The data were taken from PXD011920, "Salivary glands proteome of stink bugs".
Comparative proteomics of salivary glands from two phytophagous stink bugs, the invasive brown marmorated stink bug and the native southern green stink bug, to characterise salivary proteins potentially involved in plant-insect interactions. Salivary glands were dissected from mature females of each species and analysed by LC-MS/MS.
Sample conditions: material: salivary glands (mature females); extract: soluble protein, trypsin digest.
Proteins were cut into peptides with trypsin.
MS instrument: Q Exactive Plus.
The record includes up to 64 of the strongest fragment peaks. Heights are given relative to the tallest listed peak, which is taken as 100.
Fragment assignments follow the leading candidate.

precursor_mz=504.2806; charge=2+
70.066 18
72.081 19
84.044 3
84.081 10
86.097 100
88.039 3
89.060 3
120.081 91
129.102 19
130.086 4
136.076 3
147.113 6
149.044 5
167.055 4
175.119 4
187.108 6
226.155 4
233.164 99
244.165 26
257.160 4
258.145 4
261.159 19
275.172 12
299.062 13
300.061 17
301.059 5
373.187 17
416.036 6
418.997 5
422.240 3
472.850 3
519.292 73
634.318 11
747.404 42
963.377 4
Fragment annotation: 70.066 -> immonium P | 84.044 -> immonium Q-NH3 | 84.081 -> immonium K-NH3 | 86.097 -> immonium L/I | 88.039 -> immonium D | 120.081 -> immonium F | 129.102 -> y1-H2O | 130.086 -> y1-NH3 | 147.113 -> y1 | 233.164 -> a2 | 257.160 -> y2-H2O | 258.145 -> y2-NH3 | 261.159 -> b2 | 275.172 -> y2 | 373.187 -> PFQ internal | 422.240 -> y3 | 519.292 -> y4 | 634.318 -> y5 | 747.404 -> y6
Sequence: FILDPFQK
Confidence: 99%
Mods: none | Formula: C50H74N10O12 | Theoretical neutral mass: 1006.5488 Da | Error: -2.1 ppm | Matched intensity: 81% | Cleavages seen: 6 of 7 | Precursor neutral mass: 1006.547 Da | Stretches of unproven order: F1-I2